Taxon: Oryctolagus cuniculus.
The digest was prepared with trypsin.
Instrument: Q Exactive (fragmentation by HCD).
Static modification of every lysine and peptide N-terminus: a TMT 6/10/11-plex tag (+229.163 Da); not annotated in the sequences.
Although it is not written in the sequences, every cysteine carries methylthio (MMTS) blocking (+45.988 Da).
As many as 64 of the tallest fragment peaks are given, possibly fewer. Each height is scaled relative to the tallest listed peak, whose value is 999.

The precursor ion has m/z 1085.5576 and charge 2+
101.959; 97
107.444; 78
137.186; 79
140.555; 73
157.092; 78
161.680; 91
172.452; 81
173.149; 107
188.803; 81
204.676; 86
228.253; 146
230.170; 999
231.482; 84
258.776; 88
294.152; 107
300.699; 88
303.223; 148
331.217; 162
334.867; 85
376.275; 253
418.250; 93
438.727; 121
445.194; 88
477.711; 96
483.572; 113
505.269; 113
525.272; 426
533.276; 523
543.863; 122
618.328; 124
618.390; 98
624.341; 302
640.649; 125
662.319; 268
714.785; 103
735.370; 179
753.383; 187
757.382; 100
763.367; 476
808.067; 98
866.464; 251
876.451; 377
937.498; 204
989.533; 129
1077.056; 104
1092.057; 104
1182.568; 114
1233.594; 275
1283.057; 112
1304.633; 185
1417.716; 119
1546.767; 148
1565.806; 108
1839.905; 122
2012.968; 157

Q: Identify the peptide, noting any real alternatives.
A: TSDETLLEDAIEVCK 99%

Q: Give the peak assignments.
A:
* 376.275 = y1
* 525.272 = y2
* 624.341 = y3
* 753.383 = y4
* 866.464 = y5
* 937.498 = y6
* 1839.905 = y14
* 331.217 = b1
* 418.250 = b2
* 533.276 = b3
* 662.319 = b4
* 763.367 = b5
* 876.451 = b6
* 989.533 = b7
* 1233.594 = b9
* 1304.633 = b10
* 1417.716 = b11
* 1546.767 = b12
* 735.370 = y4-18
* 303.223 = a1
* 230.170 = cleaved tag

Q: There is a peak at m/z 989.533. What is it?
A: mz=989.533; ion=b7; description=the first 7 residues (TSDETLL), charge 1+

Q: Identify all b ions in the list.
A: b1, b2, b3, b4, b5, b6, b7, b9, b10, b11 and b12.

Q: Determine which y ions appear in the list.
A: y1, y2, y3, y4, y5, y6 and y14.

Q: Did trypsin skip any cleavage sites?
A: Zero missed sites.